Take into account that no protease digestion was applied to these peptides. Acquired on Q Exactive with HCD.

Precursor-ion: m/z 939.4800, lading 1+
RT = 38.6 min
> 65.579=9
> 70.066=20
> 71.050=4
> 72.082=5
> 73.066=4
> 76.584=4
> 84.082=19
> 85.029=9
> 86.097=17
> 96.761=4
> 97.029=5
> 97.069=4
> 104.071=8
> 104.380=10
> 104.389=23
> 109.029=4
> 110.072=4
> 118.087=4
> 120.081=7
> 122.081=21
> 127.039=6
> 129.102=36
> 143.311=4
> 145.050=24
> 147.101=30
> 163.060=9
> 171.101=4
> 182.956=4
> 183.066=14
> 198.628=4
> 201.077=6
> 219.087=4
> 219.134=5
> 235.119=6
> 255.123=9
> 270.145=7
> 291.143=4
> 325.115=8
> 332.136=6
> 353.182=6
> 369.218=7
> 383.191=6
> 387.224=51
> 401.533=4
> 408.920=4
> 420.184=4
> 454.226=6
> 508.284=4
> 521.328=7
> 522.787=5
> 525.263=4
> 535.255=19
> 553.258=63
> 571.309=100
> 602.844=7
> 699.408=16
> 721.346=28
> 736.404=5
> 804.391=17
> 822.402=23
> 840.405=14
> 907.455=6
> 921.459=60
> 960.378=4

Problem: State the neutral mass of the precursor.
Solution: 938.473 Da, i.e. (m/z − 1.00728) × 1.

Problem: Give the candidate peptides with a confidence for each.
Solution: [-17.0265]-QEKPSPATV (99%)

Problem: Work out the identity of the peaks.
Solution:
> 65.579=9 none
> 70.066=20 imm(P)
> 71.050=4 none
> 72.082=5 imm(V)
> 73.066=4 none
> 76.584=4 none
> 84.082=19 imm(K-NH3)
> 85.029=9 none
> 86.097=17 none
> 96.761=4 none
> 97.029=5 none
> 97.069=4 none
> 104.071=8 none
> 104.380=10 none
> 104.389=23 none
> 109.029=4 none
> 110.072=4 none
> 118.087=4 y(1)
> 120.081=7 none
> 122.081=21 none
> 127.039=6 none
> 129.102=36 none
> 143.311=4 none
> 145.050=24 none
> 147.101=30 none
> 163.060=9 none
> 171.101=4 none
> 182.956=4 none
> 183.066=14 none
> 198.628=4 none
> 201.077=6 none
> 219.087=4 none
> 219.134=5 y(2)
> 235.119=6 none
> 255.123=9 none
> 270.145=7 internal PAT
> 291.143=4 none
> 325.115=8 none
> 332.136=6 none
> 353.182=6 internal PSPA
> 369.218=7 y(4)-H2O
> 383.191=6 none
> 387.224=51 y(4)
> 401.533=4 none
> 408.920=4 none
> 420.184=4 none
> 454.226=6 none
> 508.284=4 none
> 521.328=7 none
> 522.787=5 none
> 525.263=4 none
> 535.255=19 b(5)-H2O
> 553.258=63 b(5)
> 571.309=100 y(6)
> 602.844=7 none
> 699.408=16 y(7)
> 721.346=28 b(7)
> 736.404=5 none
> 804.391=17 b(8)-H2O
> 822.402=23 b(8)
> 840.405=14 none
> 907.455=6 none
> 921.459=60 parent-H2O
> 960.378=4 none